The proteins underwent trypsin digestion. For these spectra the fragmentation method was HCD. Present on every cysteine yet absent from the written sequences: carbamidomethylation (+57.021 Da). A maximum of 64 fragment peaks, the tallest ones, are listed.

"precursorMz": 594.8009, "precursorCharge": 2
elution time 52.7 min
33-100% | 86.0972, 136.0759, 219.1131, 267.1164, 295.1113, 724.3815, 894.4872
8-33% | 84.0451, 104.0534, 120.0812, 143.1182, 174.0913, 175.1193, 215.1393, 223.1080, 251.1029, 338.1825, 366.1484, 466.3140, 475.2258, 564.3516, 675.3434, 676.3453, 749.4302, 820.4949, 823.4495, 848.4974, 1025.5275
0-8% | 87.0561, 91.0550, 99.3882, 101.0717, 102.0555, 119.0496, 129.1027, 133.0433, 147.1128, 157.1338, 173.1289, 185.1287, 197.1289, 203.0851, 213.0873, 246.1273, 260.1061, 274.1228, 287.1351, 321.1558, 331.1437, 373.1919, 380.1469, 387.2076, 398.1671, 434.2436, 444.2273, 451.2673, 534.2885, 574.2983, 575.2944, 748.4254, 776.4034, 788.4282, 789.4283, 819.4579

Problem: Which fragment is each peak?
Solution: 175.1193: y_1; 338.1825: y_2; 451.2673: y_3; 564.3516: y_4; 724.3815: y_5; 823.4495: y_6; 894.4872: y_7; 1025.5275: y_8; 295.1113: b_2; 366.1484: b_3; 321.1558: y_2-NH3; 434.2436: y_3-NH3; 267.1164: a_2; 203.0851: internal MA; 246.1273: internal CL-CO; 260.1061: internal VC; 274.1228: internal CL; 331.1437: internal AVC; 373.1919: internal VCL; 387.2076: internal CLL; 444.2273: internal AVCL; 86.0972: immonium L/I; 104.0534: immonium M; 133.0433: immonium C(cam); 136.0759: immonium Y

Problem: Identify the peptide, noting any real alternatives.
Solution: YMAVCLLYR [99%]

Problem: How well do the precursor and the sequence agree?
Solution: Taking 594.7988 as the calculated m/z, the error equals +3.5 ppm.

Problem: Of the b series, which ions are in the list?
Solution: b2 and b3.